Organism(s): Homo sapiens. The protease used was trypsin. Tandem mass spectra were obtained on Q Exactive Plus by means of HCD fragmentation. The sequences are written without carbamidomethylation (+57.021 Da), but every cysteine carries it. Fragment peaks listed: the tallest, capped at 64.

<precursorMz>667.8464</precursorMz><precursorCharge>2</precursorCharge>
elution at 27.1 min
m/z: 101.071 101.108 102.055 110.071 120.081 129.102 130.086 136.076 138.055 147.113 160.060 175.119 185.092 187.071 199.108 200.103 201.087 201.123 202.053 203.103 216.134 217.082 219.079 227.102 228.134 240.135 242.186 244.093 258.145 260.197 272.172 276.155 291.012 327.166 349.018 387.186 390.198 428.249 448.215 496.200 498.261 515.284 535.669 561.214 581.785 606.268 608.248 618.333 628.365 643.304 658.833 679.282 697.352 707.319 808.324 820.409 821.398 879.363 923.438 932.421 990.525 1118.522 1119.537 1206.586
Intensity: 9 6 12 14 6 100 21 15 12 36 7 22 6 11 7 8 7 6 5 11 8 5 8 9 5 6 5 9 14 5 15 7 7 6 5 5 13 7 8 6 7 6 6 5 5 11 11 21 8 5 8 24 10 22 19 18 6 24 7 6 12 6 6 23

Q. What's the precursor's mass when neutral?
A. 1333.678 Da, calculated as (m/z − 1.00728) × 2.

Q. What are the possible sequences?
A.
- KSEGLITSENEK (prob. 99%)

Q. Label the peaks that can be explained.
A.
- y1, 147.113
- y2, 276.155
- y3, 390.198
- y5, 606.268
- y6, 707.319
- y7, 820.409
- y10, 1119.537
- y11, 1206.586
- b2, 216.134
- b5, 515.284
- b6, 628.365
- y1-H2O, 129.102
- y1-NH3, 130.086
- y2-H2O, 258.145
- b2-NH3, 199.108
- b3-H2O, 327.166
- b5-NH3, 498.261
- a1, 101.108
- p-H2O++, 658.833
- int(SEGL), 387.186
- imm. E, 102.055

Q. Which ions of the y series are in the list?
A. y1, y2, y3, y5, y6, y7, y10 and y11.

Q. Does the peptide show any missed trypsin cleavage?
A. The chain stayed uncut after K1, which makes 1.

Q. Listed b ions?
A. b2, b5 and b6.